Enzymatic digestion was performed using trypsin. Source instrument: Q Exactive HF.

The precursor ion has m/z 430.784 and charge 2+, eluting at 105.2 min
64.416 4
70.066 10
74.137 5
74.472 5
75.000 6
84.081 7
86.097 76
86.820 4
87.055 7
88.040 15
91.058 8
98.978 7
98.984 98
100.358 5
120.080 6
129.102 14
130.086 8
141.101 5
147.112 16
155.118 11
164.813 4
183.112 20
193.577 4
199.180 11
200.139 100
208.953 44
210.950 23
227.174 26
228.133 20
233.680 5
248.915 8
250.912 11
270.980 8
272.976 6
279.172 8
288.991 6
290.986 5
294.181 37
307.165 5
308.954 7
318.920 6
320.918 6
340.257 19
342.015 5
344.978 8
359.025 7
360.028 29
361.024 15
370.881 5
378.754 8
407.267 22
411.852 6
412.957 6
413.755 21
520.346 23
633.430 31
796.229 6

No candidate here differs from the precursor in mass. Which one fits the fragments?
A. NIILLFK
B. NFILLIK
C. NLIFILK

Answer: A (NIILLFK). Tally of matched b and y ions: 6 for A, 1 for B and 4 for C.

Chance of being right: 99%
Fragment assignments:
a2	200.139
imm(L/I)	86.097
y2	294.181
y5	633.430
y4	520.346
y3	407.267
b2	228.133
IIL internal	340.257
y1	147.112
y1-H2O	129.102
y1-NH3	130.086
imm(K-NH3)	84.081
a1	87.055
imm(F)	120.080